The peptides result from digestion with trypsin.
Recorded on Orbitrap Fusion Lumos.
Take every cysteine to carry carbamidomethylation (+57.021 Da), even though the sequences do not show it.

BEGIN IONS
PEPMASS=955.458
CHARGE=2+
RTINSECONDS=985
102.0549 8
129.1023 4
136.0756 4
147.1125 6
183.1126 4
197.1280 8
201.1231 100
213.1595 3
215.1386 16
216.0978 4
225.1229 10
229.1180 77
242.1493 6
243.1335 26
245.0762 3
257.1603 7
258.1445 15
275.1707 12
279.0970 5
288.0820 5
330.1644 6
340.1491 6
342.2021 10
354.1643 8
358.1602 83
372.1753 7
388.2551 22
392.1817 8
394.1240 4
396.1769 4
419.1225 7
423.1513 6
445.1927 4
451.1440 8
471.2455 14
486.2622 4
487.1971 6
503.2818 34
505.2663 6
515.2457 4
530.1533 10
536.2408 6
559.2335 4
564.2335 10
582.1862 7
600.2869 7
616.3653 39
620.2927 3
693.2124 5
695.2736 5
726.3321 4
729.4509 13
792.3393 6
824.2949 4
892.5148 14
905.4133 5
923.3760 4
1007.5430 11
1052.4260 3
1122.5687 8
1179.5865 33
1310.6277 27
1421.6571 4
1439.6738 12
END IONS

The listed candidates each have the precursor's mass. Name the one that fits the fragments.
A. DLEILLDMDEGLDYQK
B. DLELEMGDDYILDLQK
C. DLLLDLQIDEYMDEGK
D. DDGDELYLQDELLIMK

Option B, DLELEMGDDYILDLQK. Matched b and y ions by option: 6 for A, 16 for B, 3 for C and 2 for D.

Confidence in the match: very high, 99%
Marked peaks:
102.05 imm. E
129.10 y1-18
136.08 imm. Y
147.11 y1
201.12 a2
215.14 internal LE-28
225.12 internal LE-18
229.12 b2
242.15 internal LQ
243.13 internal LE
257.16 y2-18
258.14 y2-17
275.17 y2
279.10 internal DY
288.08 internal GDD
330.16 a3
340.15 b3-18
342.20 internal ILD
354.16 internal ELE-18
358.16 b3
372.18 internal ELE
388.26 y3
392.18 internal DYI
394.12 internal DDY
419.12 internal MGDD
451.14 internal GDDY
471.25 b4
503.28 y4
505.27 internal DYIL
600.29 b5
616.37 y5
729.45 y6
892.51 y7
1007.54 y8
1122.57 y9
1179.59 y10
1310.63 y11
1421.66 y12-18
1439.67 y12